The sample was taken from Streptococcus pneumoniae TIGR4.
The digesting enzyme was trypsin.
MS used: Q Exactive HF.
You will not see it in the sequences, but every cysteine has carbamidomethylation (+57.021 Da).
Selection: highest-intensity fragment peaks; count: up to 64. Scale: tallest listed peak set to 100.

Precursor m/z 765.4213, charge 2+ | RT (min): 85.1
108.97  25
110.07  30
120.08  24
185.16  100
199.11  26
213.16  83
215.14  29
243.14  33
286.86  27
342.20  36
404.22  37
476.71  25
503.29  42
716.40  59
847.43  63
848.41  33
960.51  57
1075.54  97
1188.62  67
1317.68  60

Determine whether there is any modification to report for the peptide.
No modification to report.

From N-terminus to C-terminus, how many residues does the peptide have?
Its length is 14 residues.

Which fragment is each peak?
185.16 a2
213.16 b2
342.20 b3
404.22 y4
503.29 y5
716.40 y7
847.43 y8
960.51 y9
1075.54 y10
1188.62 y11
1317.68 y12

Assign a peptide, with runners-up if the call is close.
VLELDLMNVVAGTR
Match probability: 99%

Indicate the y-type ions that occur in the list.
y4, y5, y7, y8, y9, y10, y11 and y12.

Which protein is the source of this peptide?
ATP-dependent Clp protease, ATP-binding subunit (SP_2194, A0A0H2USJ7), residues 265 to 278.

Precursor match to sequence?
Calculation gives m/z 765.4214, hence an error of -0.2 ppm.